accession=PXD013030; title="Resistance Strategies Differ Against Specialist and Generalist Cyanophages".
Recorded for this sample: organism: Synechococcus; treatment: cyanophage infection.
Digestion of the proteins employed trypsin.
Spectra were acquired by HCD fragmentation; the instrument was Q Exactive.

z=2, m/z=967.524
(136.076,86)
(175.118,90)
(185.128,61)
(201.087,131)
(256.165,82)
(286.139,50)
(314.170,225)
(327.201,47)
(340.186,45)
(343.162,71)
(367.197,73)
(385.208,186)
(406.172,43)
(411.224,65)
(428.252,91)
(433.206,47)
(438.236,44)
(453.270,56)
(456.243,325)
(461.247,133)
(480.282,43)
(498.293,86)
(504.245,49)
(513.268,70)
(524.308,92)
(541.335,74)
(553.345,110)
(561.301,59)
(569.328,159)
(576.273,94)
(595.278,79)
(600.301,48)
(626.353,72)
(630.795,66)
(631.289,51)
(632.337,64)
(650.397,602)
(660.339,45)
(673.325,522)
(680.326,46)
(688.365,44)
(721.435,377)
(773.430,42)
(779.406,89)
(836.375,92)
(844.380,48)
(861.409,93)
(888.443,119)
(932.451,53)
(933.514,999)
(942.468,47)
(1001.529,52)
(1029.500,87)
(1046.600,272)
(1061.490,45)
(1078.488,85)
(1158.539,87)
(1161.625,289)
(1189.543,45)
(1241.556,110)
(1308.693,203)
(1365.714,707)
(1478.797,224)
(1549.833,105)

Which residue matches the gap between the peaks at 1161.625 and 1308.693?
gap=147.068; residue=phenylalanine (F); residue mass=147.068

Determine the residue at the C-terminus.
Arginine (R).

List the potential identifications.
AELAALGFDLPDAPPPLAR
Probability correct: 99%

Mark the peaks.
933.51 = y9+, 1365.71 = y13+, 650.40 = y6+, 721.44 = y7+, 456.24 = b5+, 1161.63 = y11+, 1046.60 = y10+, 314.17 = b3+, 1478.80 = y14+, 1308.69 = y12+, 385.21 = b4+, 569.33 = b6+, 201.09 = b2+, 888.44 = b9+, 553.35 = y5+, 1549.83 = y15+, 428.25 = a5+, 175.12 = y1+, 256.17 = LAA internal, 541.34 = a6+, 367.20 = b4-H2O+, 626.35 = b7+, 185.13 = LA internal, 1001.53 = b10+, 433.21 = LGFD internal, 438.24 = b5-H2O+

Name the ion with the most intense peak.
m/z 933.514 = y9+; the last 9 residues (PDAPPPLAR), charge 1+.

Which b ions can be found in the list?
b2, b3, b4, b5, b6, b7, b9 and b10.

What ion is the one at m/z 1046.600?
That peak, m/z 1046.600, is y10+: the last 10 residues (LPDAPPPLAR), charge 1+.